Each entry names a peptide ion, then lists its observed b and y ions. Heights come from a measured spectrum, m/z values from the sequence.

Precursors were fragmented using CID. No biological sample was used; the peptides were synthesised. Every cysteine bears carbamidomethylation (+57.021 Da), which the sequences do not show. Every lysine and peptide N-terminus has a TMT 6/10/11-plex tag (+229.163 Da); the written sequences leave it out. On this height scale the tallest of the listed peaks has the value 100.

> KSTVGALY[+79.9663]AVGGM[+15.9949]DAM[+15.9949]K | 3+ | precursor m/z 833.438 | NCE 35
376.276 6 y1
388.258 2 b3++
428.709 1 y5++
437.792 4 b4++
457.220 1 y6++
466.302 4 b5++
485.730 1 y7++
501.821 12 b6++
523.311 4 y2
535.265 3 y8++
558.363 7 b7++
570.783 2 y9++
587.428 1 b1
594.348 8 y3
674.460 1 b2
679.878 15 b8++
692.298 2 y10++
709.375 5 y4
715.396 45 b9++
764.931 51 b10++
775.508 2 b3
784.359 5 y12++
793.441 24 b11++
812.869 100 y13++
821.952 9 b12++
856.411 2 y5
874.576 2 b4
895.470 7 b13++
912.927 1 y15++
913.432 8 y6
931.598 1 b5
952.983 9 b14++
956.443 2 y16++
970.453 23 y7
988.502 6 b15++
1002.635 3 b6
1062.020 4 b16++
1069.522 5 y8
1115.719 2 b7
1140.559 5 y9
1358.749 1 b8
1383.589 1 y10
1429.786 2 b9
1528.854 2 b10

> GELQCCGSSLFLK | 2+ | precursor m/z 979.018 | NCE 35
287.192 5 b1
376.276 93 y1
416.234 79 b2
489.360 67 y2
490.803 14 y7++
529.318 53 b3
636.428 95 y3
657.377 92 b4
714.862 1 y10++
749.512 41 y4
771.404 2 y11++
817.408 45 b5
835.926 6 y12++
836.544 52 y5
923.576 31 y6
980.598 4 y7
1034.460 25 b7
1121.492 40 b8
1140.628 65 y8
1208.524 47 b9
1300.659 100 y9
1321.608 61 b10
1428.718 39 y10
1468.676 86 b11
1541.802 38 y11
1581.760 74 b12
1670.844 5 y12

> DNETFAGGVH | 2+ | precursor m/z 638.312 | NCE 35
255.145 3 y2
312.167 3 y3
345.197 4 b1
369.188 9 y4
440.225 6 y5
459.240 3 b2
466.217 2 y9++
587.294 6 y6
588.283 13 b3
688.341 5 y7
689.330 11 b4
817.384 1 y8
836.399 15 b5
907.436 20 b6
931.427 5 y9
964.457 11 b7
1021.479 39 b8
1120.547 100 b9

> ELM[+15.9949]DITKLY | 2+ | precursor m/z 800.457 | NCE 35
359.213 22 b1
472.297 20 b2
564.812 3 y7++
619.332 44 b3
621.354 41 y8++
652.423 22 y3
653.378 58 b7++
709.920 100 b8++
734.359 49 b4
753.471 20 y4
847.443 8 b5
866.555 77 y5
948.491 5 b6
981.582 15 y6
1128.617 7 y7
1241.701 9 y8

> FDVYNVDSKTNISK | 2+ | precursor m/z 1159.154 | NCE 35
376.276 7 y1
377.239 4 b1
463.308 13 y2
492.266 33 b2
576.392 4 y3
591.334 16 b3
618.390 21 y7++
675.903 2 y8++
690.435 6 y4
725.438 3 y9++
754.397 11 b4
782.459 5 y10++
791.482 13 y5
863.991 8 y11++
868.440 20 b5
871.462 9 b11++
913.525 56 y12++
928.004 7 b12++
967.509 16 b6
971.520 16 b13++
1082.536 100 b7
1148.740 3 y6
1169.568 3 b8
1235.772 98 y7
1350.799 24 y8
1449.868 10 y9
1526.826 10 b9
1563.911 19 y10
1627.873 4 b10
1726.974 16 y11
1741.916 6 b11
1826.042 20 y12
1855.000 18 b12
1941.069 11 y13
1942.032 15 b13

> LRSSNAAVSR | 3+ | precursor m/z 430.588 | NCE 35
131.579 7 y2++
175.119 36 y1
181.113 2 y3++
216.632 3 y4++
250.181 18 b2++
252.150 2 y5++
262.151 19 y2
293.697 7 b3++
309.172 4 y6++
337.213 7 b4++
343.254 14 b1
352.688 18 y7++
361.219 52 y3
394.235 42 b5++
396.204 15 y8++
465.272 91 b7++
474.254 4 y9++
499.355 6 b2
503.294 36 y5
514.806 100 b8++
558.322 75 b9++
586.387 2 b3
617.337 25 y6
673.419 3 b4
704.369 14 y7
791.401 6 y8
858.500 1 b6
929.537 10 b7

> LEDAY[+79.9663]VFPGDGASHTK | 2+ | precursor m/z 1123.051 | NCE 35
343.254 3 b1
376.276 6 y1
472.297 10 b2
477.323 9 y2
587.324 49 b3
614.382 6 y3
658.361 12 b4
701.414 8 y4
772.451 2 y5
794.374 3 y12++
829.473 100 y6
884.893 2 b14++
901.391 16 b5
935.417 2 b15++
944.500 5 y7
951.927 2 y15++
1000.459 35 b6
1001.521 16 y8
1098.574 59 y9
1147.527 48 b7
1244.580 3 b8
1245.642 28 y10
1301.602 4 b9
1344.711 8 y11
1416.629 69 b10
1473.650 1 b11
1544.687 4 b12
1587.741 6 y12
1658.778 20 y13
1768.778 2 b14
1773.805 3 y14
1869.826 2 b15
1902.847 1 y15

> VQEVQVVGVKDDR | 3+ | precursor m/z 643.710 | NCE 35
290.146 37 y2
329.239 6 b1
405.173 5 y3
457.297 7 b2
459.764 3 y6++
509.298 6 y7++
558.832 6 y8++
586.340 17 b3
622.862 8 y9++
672.396 18 y10++
685.408 8 b4
736.917 4 y11++
762.979 12 b10++
800.946 14 y12++
813.467 12 b5
820.493 100 b11++
861.499 1 y5
878.006 80 b12++
912.535 8 b6
918.521 8 y6
1011.604 4 b7
1017.589 2 y7
1068.625 2 b8
1116.657 2 y8

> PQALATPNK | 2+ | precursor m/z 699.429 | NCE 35
327.223 2 b1
344.713 6 y4++
376.276 39 y1
455.282 26 b2
472.292 4 y7++
490.319 7 y2
526.319 47 b3
536.322 2 y8++
587.371 100 y3
639.403 68 b4
688.419 41 y4
710.440 46 b5
759.456 53 y5
811.488 69 b6
872.540 35 y6
943.577 20 y7
1022.583 11 b8
1071.636 4 y8

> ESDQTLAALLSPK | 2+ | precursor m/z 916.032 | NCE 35
359.213 6 b1
376.276 29 y1
446.245 4 b2
464.805 2 y7++
473.328 100 y2
560.361 54 y3
561.272 68 b3
673.445 34 y4
689.330 11 b4
786.529 25 y5
790.378 18 b5
857.566 26 y6
903.462 19 b6
928.603 18 y7
974.499 34 b7
1041.687 9 y8
1045.536 43 b8
1142.735 7 y9
1158.620 45 b9
1270.793 27 y10
1271.704 69 b10
1358.736 41 b11
1385.820 3 y11
1455.789 4 b12
1472.852 5 y12

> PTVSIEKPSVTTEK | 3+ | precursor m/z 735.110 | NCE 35
376.276 21 y1
428.271 11 b2
495.787 1 y7++
505.318 10 y2
527.339 18 b3
606.366 32 y3
607.381 100 b7++
614.371 13 b4
655.908 5 b8++
674.416 85 y8++
699.424 57 b9++
707.414 41 y4
727.455 9 b5
738.937 1 y9++
748.958 23 b10++
795.479 18 y10++
799.482 8 b11++
806.482 9 y5
838.995 40 y11++
850.006 8 b12++
856.498 38 b6
888.530 20 y12++
893.514 9 y6
914.527 18 b13++
939.053 12 y13++
990.567 84 y7
1213.756 5 b7
1310.808 3 b8
1347.825 3 y8
1476.867 1 y9